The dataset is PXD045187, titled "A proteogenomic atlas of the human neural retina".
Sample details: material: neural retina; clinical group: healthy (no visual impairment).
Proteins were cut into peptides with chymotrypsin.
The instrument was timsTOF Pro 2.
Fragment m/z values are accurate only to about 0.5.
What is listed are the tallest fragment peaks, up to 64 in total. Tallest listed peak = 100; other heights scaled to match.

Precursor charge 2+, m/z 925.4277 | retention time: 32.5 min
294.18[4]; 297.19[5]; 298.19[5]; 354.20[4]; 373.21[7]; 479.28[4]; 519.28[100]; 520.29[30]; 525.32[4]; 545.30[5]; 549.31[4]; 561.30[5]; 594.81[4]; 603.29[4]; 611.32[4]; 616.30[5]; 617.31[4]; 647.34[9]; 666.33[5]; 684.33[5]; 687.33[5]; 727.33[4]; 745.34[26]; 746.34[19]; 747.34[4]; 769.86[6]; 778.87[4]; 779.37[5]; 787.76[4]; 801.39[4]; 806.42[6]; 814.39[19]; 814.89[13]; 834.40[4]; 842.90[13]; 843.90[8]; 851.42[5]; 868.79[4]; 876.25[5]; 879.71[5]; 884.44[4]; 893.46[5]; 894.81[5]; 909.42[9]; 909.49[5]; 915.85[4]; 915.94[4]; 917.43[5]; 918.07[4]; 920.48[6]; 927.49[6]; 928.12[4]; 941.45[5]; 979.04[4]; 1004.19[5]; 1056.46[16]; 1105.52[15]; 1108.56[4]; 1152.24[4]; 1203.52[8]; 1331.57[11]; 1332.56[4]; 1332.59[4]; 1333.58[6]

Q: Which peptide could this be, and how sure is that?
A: {"EC(+57.02)RGLEPVDFQPQAGF": 0.99}

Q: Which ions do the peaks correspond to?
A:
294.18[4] y3; 297.19[5] unknown; 298.19[5] unknown; 354.20[4] unknown; 373.21[7] unknown; 479.28[4] unknown; 519.28[100] y5; 520.29[30] y5 13C; 525.32[4] unknown; 545.30[5] unknown; 549.31[4] unknown; 561.30[5] unknown; 594.81[4] unknown; 603.29[4] unknown; 611.32[4] unknown; 616.30[5] b5; 617.31[4] unknown; 647.34[9] y6; 666.33[5] unknown; 684.33[5] unknown; 687.33[5] unknown; 727.33[4] b6-H2O; 745.34[26] b6; 746.34[19] unknown; 747.34[4] unknown; 769.86[6] unknown; 778.87[4] unknown; 779.37[5] unknown; 787.76[4] unknown; 801.39[4] unknown; 806.42[6] unknown; 814.39[19] a7; 814.89[13] unknown; 834.40[4] unknown; 842.90[13] b15^2; 843.90[8] unknown; 851.42[5] unknown; 868.79[4] unknown; 876.25[5] unknown; 879.71[5] unknown; 884.44[4] unknown; 893.46[5] unknown; 894.81[5] unknown; 909.42[9] y8; 909.49[5] unknown; 915.85[4] unknown; 915.94[4] unknown; 917.43[5] unknown; 918.07[4] unknown; 920.48[6] unknown; 927.49[6] unknown; 928.12[4] unknown; 941.45[5] b8; 979.04[4] unknown; 1004.19[5] unknown; 1056.46[16] b9; 1105.52[15] y10; 1108.56[4] unknown; 1152.24[4] unknown; 1203.52[8] b10; 1331.57[11] b11; 1332.56[4] b11 13C; 1332.59[4] unknown; 1333.58[6] unknown

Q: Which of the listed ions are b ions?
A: b5, b6, b8, b9, b10, b11 and b15.